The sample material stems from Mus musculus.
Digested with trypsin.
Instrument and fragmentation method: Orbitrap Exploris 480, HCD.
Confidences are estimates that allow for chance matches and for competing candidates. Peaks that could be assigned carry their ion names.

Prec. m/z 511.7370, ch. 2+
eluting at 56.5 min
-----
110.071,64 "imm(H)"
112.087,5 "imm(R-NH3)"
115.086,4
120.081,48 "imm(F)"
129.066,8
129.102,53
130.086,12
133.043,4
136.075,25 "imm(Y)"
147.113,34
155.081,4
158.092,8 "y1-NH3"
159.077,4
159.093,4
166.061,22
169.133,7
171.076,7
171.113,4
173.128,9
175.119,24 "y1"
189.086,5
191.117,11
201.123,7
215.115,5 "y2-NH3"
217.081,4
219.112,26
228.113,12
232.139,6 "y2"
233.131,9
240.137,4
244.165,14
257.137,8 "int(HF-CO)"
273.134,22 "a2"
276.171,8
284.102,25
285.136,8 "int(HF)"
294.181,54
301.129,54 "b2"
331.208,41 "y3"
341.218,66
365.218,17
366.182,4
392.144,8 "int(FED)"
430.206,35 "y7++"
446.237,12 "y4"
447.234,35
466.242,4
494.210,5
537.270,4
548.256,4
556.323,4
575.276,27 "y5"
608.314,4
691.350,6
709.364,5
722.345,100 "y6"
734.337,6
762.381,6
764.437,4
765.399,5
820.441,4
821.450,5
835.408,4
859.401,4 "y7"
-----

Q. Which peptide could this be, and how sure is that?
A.
#1 YHFEDVGR - 99%

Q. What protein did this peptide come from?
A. Ran guanine nucleotide release factor (Rangrf, Q9JIB0), residues 66 to 73.